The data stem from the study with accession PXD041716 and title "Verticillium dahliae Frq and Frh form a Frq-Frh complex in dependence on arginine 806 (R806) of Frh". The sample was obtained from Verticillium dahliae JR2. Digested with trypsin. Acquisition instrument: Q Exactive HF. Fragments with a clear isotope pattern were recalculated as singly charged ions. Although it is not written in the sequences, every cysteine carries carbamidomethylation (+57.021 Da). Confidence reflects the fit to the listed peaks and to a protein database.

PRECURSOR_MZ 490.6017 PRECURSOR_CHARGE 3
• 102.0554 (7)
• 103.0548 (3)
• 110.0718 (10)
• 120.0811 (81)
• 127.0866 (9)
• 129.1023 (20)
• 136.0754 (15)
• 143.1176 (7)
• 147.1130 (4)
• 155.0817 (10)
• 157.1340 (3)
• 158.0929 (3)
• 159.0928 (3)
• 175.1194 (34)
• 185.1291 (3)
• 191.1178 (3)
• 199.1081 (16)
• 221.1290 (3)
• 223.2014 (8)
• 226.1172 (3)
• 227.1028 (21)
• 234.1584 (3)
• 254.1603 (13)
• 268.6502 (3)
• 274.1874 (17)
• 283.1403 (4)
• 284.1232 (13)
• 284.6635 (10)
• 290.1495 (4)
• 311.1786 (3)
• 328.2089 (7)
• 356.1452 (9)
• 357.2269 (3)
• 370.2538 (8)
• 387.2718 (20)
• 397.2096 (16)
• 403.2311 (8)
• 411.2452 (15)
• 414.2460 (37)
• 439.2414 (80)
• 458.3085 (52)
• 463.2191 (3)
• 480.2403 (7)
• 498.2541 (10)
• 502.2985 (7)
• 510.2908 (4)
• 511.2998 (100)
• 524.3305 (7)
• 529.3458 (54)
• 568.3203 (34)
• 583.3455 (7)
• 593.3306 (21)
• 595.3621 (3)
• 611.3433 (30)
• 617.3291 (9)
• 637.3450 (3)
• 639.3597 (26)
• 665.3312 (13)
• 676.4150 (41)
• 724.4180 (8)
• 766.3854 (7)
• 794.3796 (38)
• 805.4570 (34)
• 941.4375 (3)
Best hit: RPGQPEEFAALVR, 99%
Molecular formula: C65H104N20O19
Calculated mass: 1468.7787 Da
Mass error: +3.1 ppm
Share of listed intensity explained: 57%
Bonds covered: 11 of 12
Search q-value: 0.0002
Residues the ladder does not order: R1-P2
Fragment annotation: E immonium at 102.0554; F immonium at 120.0811; int PG-CO at 127.0866; int PG at 155.0817; int AL-CO at 157.1340; y1-NH3 at 158.0929; y1 at 175.1194; int AL at 185.1291; int PE-CO at 199.1081; int QP at 226.1172; int PE at 227.1028; b2 at 254.1603; b5^2 at 268.6502; y2 at 274.1874; int PGQ at 283.1403; int FAA at 290.1495; b3 at 311.1786; int PEE at 356.1452; y3 at 387.2718; y7^2 at 403.2311; a4 at 411.2452; b4 at 439.2414; y4 at 458.3085; y5 at 529.3458; a6 at 637.3450; b6 at 665.3312; y6 at 676.4150; a7 at 766.3854; b7 at 794.3796; y7 at 805.4570